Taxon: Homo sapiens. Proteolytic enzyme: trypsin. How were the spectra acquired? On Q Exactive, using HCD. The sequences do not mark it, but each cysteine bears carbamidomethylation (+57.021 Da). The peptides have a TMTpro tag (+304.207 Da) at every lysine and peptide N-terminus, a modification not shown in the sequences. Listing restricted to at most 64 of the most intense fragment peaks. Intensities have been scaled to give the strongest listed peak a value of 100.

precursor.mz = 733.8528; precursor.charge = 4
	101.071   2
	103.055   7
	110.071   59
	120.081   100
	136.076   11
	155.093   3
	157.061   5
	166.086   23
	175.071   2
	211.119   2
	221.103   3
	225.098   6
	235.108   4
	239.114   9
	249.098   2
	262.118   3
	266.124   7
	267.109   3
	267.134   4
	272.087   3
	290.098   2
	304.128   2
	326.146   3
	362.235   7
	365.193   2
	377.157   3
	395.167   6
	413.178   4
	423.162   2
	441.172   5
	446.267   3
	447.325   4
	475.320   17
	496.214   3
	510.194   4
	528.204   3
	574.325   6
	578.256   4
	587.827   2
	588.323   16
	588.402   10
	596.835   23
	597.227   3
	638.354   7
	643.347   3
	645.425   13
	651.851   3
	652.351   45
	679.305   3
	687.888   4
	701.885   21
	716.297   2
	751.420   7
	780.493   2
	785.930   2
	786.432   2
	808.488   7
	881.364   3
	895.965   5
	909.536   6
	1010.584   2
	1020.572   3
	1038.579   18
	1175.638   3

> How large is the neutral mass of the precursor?
M = (m/z − 1.00728) × 4 = 2931.382 Da.

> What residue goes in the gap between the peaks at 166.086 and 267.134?
The residue matching the gap of 101.048 is threonine (T), residue mass 101.048.

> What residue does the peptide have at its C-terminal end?
F, phenylalanine.

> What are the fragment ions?
101.071 immonium Q | 110.071 immonium H | 120.081 immonium F | 136.076 immonium Y | 157.061 internal SS-18 | 166.086 y1 | 175.071 internal SS | 211.119 internal TH-28 | 221.103 internal TH-18 | 225.098 internal HS | 239.114 internal TH | 249.098 internal EH-18 | 262.118 internal FN | 266.124 internal HQ | 267.109 internal EH | 267.134 y2 | 272.087 internal SSD-18 | 290.098 internal SSD | 326.146 internal THS | 362.235 b1 | 365.193 internal HQV | 377.157 internal EHQ-18 | 395.167 internal EHQ | 413.178 internal THSS | 441.172 internal SDTH | 447.325 a2 | 475.320 b2 | 496.214 internal TEHQ | 578.256 y5 | 588.323 b8(2+) | 588.402 b3 | 643.347 b9-18(2+) | 645.425 b4 | 652.351 b9(2+) | 679.305 y6 | 701.885 b10(2+) | 751.420 b11(2+) | 780.493 a5 | 785.930 b12-18(2+) | 786.432 b12-18(2+) 13C | 808.488 b5 | 881.364 y8 | 895.965 b14(2+) | 909.536 b6 | 1010.584 a7 | 1020.572 b7-18 | 1038.579 b7 | 1175.638 b8

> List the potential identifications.
  GILGYTEHQVVSSDFNSDTHSSTF | 99%

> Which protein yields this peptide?
Glyceraldehyde-3-phosphate dehydrogenase (GAPDH, P04406), residues 272 to 295.